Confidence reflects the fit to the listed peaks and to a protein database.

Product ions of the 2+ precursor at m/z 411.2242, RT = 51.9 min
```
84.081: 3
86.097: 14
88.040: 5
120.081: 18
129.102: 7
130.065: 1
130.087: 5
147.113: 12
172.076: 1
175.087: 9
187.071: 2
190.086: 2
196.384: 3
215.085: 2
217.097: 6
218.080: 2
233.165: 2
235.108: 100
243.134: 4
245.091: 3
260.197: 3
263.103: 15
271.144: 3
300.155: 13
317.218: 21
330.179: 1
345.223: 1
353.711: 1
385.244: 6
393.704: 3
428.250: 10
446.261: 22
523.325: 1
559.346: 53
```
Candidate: DFLEGLK (low, 50%) or DFIEGLK (low, 50%)
The sequence fits with Ile and with Leu.
Explained peaks, taking the likeliest candidate:
84.081 → immonium K-NH3
86.097 → immonium L/I
88.040 → a1
120.081 → immonium F
129.102 → y1-H2O
130.087 → y1-NH3
147.113 → y1
187.071 → internal EG
235.108 → a2
243.134 → internal LE
245.091 → b2-H2O
260.197 → y2
263.103 → b2
300.155 → internal LEG
317.218 → y3
353.711 → y6++
428.250 → y4-H2O
446.261 → y4
559.346 → y5

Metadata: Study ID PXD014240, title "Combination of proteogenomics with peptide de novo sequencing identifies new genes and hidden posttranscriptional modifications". The sample derives from Sordaria macrospora. The digestion used trypsin.